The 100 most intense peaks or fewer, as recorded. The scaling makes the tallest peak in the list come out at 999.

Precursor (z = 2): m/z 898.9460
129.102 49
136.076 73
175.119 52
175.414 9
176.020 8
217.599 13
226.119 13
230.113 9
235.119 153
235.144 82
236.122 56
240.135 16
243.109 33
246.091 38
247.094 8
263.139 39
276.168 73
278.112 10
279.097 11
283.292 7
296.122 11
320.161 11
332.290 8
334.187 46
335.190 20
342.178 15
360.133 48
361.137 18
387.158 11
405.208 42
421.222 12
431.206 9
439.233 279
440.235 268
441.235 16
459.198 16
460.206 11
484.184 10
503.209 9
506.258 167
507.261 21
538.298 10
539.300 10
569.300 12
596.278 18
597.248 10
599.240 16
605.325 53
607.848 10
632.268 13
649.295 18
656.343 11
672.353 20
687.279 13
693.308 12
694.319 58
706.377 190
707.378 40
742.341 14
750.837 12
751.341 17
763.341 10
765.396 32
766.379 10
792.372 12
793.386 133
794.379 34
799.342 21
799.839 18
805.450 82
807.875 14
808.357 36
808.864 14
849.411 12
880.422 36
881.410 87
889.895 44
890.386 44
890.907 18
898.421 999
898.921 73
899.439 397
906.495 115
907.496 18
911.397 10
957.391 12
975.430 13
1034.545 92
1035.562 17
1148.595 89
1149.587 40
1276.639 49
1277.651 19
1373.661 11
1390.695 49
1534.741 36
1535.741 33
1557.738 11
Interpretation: VYGSNQNQTVTVTETR
Confidence: 99%
Mods: none
Chemical formula: C74H121N23O29
Intensity explained: 30%
Bonds covered: 15 of 15
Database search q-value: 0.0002
Measured neutral mass: 1795.877 Da
Stretches of unproven order: none
Peak identities:
mz,ion
136.076,immonium Y
175.119,y1
230.113,QT internal
235.144,a2
243.109,NQ internal
263.139,b2
276.168,y2
320.161,b3
405.208,y3
506.258,y4
507.261,y4 isotope
605.325,y5
632.268,b6-NH3
649.295,b6
706.377,y6
707.378,y6 isotope
763.341,b7
805.450,y7
849.411,y15++
906.495,y8
907.496,y8 isotope
975.430,b9-NH3
1034.545,y9
1148.595,y10
1276.639,y11
1277.651,y11 isotope
1373.661,y12-NH3
1390.695,y12
1534.741,y14
1535.741,y14 isotope

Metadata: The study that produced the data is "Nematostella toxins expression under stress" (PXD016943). The sample was taken from Nematostella vectensis. Cleaved with trypsin. The instrument was Q Exactive, and the fragmentation method was HCD.